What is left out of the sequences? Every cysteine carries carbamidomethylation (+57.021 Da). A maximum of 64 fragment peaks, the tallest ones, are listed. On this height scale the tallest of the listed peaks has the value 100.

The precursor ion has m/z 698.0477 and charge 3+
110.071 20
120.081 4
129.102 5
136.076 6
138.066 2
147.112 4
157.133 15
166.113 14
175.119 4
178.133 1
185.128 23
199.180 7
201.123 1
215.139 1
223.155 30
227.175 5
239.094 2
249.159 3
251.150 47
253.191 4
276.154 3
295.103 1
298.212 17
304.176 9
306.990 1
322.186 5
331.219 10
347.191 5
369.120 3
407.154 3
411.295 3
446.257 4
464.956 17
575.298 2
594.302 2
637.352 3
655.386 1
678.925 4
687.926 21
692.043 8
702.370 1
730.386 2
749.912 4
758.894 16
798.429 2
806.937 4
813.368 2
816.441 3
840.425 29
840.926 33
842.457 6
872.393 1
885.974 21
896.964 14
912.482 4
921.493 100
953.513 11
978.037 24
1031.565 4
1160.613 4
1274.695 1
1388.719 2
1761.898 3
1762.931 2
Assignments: 110.071: imm H, 157.133: internal LA-CO, 166.113: y2++, 175.119: y1+, 185.128: internal LA, 199.180: internal LL-CO, 223.155: a2+, 227.175: internal LL, 251.150: b2+, 304.176: b3-H2O+, 322.186: b3+, 331.219: y2+, 594.302: b6+, 655.386: y5-NH3+, 692.043: parent-H2O+++, 749.912: y13++, 758.894: b15-NH3++, 798.429: y14-NH3++, 806.937: y14++, 842.457: y15++, 885.974: y16++, 912.482: y17-H2O++, 921.493: y17++, 978.037: y18++, 1761.898: b17+
Best hit: HLASANGNSEVVQLLLDRR (prob. 90%)
Mods: none
Elemental formula: C88H150N30O29
Theoretical neutral mass: 2091.1185 Da
Error: +1.3 ppm
Intensity explained: 62%
Backbone bonds with an ion: 8 of 18
Order taken from the database: G7-D17

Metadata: In terms of species, the sample is from Homo sapiens. These are HCD spectra.